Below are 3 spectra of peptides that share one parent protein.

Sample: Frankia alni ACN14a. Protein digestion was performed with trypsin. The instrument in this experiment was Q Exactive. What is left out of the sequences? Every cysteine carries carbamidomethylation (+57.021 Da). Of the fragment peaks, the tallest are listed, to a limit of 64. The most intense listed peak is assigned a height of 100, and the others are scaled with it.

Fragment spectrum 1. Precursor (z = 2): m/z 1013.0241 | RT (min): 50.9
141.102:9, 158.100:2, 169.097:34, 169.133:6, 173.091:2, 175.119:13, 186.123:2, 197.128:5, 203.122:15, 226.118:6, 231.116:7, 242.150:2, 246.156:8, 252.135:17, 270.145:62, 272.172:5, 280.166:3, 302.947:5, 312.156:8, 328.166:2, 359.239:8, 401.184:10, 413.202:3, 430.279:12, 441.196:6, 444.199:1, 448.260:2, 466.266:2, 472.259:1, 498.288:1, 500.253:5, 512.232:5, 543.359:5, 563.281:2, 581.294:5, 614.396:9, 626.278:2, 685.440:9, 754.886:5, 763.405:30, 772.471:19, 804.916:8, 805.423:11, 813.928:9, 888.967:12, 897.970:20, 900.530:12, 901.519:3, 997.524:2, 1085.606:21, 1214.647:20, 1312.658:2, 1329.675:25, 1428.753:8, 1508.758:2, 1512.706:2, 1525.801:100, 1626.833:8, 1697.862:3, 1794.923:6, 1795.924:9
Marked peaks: 141.10: int(PA-CO) | 169.10: int(PA) | 169.13: int(VP-CO) | 173.09: int(AT) | 175.12: y1 | 197.13: int(VP) | 203.12: a2 | 231.12: b2 | 246.16: y2 | 252.14: int(PAT-H2O) | 270.15: int(PAT) | 312.16: int(PVD) | 328.17: b3 | 359.24: y3 | 413.20: int(TPVD) | 430.28: y4 | 441.20: int(PVDE) | 466.27: int(PATPV) | 472.26: a5 | 500.25: b5 | 512.23: int(PVDEA) | 543.36: y5 | 581.29: int(PATPVD) | 614.40: y6 | 626.28: int(PVDEAN) | 685.44: y7 | 754.89: y15-NH3++ | 763.41: y15++ | 772.47: y8 | 804.92: y16-H2O++ | 805.42: y16-NH3++ | 813.93: y16++ | 888.97: y18-H2O++ | 897.97: y18++ | 900.53: y9 | 997.52: y10-NH3 | 1085.61: y11 | 1214.65: y12 | 1312.66: y13-NH3 | 1329.68: y13 | 1428.75: y14 | 1508.76: y15-NH3 | 1525.80: y15 | 1626.83: y16 | 1697.86: y17 | 1794.92: y18 | 1795.92: y18 M+1
Candidate: MVPATPVDEANQSAALALAR
Probability correct: 99%
Could also be: nothing close

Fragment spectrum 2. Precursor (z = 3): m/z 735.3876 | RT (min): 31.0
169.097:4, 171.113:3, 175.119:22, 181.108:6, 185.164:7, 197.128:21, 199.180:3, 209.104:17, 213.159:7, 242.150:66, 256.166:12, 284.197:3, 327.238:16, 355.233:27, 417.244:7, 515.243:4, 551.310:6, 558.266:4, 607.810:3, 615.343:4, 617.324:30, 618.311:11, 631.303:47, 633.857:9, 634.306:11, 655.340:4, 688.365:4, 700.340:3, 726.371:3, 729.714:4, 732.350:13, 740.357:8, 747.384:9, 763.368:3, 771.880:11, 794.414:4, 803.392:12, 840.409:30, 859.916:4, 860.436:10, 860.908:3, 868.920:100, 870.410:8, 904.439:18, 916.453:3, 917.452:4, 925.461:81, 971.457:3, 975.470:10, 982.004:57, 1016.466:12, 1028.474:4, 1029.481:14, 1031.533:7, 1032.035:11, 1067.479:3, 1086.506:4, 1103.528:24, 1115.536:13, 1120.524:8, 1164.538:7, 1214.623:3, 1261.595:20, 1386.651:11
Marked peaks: 169.10: int(PA) | 171.11: int(AV) | 175.12: y1 | 185.16: int(VL-CO) | 213.16: int(VL) | 242.15: b3 | 284.20: int(AVL) | 327.24: a4 | 355.23: b4 | 417.24: y3 | 551.31: b11++ | 615.34: b12++ | 617.32: y5 | 729.71: prec-NH3+++ | 732.35: y6 | 763.37: y14-NH3++ | 771.88: y14++ | 794.41: b16++ | 803.39: y7 | 840.41: y15++ | 859.92: y16-H2O++ | 868.92: y16++ | 904.44: y8 | 916.45: y17-H2O++ | 925.46: y17++ | 975.47: y9 | 982.00: y18++ | 1031.53: y19++ | 1032.04: y19++ M+1 | 1086.51: y10-NH3 | 1103.53: y10 | 1386.65: y13
Candidate: AAVLLGHRPADQATADAELER
Probability correct: 99%
Could also be: nothing close

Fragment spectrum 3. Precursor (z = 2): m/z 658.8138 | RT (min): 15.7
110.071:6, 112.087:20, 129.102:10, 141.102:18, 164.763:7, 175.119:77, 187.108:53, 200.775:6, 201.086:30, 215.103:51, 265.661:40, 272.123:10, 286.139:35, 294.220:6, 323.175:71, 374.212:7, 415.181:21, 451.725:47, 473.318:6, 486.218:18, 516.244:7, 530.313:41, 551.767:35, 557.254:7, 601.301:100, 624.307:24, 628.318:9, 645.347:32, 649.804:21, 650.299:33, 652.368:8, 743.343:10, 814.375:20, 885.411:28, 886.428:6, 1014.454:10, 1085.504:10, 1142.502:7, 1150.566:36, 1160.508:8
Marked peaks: 112.09: imm(R-NH3) | 175.12: y1 | 187.11: a2 | 201.09: int(AE) | 215.10: b2 | 272.12: int(AEA) | 286.14: b3 | 415.18: b4 | 451.73: y8++ | 486.22: b5 | 516.24: y9++ | 530.31: y4 | 551.77: y10++ | 557.25: b6 | 601.30: y11++ | 628.32: y5-NH3 | 645.35: y5 | 649.80: prec-H2O++ | 650.30: prec-NH3++ | 743.34: y6-NH3 | 814.38: y7-NH3 | 885.41: y8-NH3 | 1014.45: y9-NH3 | 1085.50: y10-NH3 | 1142.50: b11
Candidate: DVAEAADDAQRR
Probability correct: 99%
Could also be: nothing close

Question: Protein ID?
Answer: Aminoglycoside phospho-transferase (FRAAL5493, Q0REI4).

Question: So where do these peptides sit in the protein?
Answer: DVAEAADDAQRR (129-140), MVPATPVDEANQSAALALAR (368-387), AAVLLGHRPADQATADAELER (407-427).

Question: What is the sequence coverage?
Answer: They account for 53 of the protein's 472 residues (11%).